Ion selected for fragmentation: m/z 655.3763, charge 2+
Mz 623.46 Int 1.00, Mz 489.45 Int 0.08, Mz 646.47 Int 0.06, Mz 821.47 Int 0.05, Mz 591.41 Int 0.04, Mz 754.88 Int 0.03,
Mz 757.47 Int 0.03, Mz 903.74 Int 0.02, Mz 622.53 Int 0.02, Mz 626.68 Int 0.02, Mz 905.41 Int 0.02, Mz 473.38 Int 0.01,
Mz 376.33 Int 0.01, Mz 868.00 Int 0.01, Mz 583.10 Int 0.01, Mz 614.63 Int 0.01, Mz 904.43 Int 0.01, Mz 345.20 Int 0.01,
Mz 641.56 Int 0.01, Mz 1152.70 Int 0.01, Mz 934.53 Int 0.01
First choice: (+229.16)-DLM(+15.99)TDLK(+229.16)
Est. probability: 90%
Modifications: a TMT 6/10/11-plex tag on the N-terminus, oxidation on M3 and a TMT 6/10/11-plex tag on K7 | Bond coverage: 3 of 6 | Taxon: Homo sapiens | Precursor neutral mass: 1308.738 Da | Order not shown by the fragments: L2-D5
Fragment assignments:
  345.20 b1
  376.33 y1
  489.45 y2
  646.47 prec-H2O++
  821.47 b5
  934.53 b6

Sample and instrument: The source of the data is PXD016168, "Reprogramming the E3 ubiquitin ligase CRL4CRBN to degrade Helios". Source species: Homo sapiens. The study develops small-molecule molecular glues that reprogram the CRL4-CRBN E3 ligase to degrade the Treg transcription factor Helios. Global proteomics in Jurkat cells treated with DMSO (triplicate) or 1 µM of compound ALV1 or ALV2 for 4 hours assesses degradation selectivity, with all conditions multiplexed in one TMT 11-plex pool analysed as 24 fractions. Protease used: trypsin. Fragment spectra were generated by CID and measured on Orbitrap Fusion Lumos. Low-resolution MS/MS; allow 0.5 m/z on fragment masses.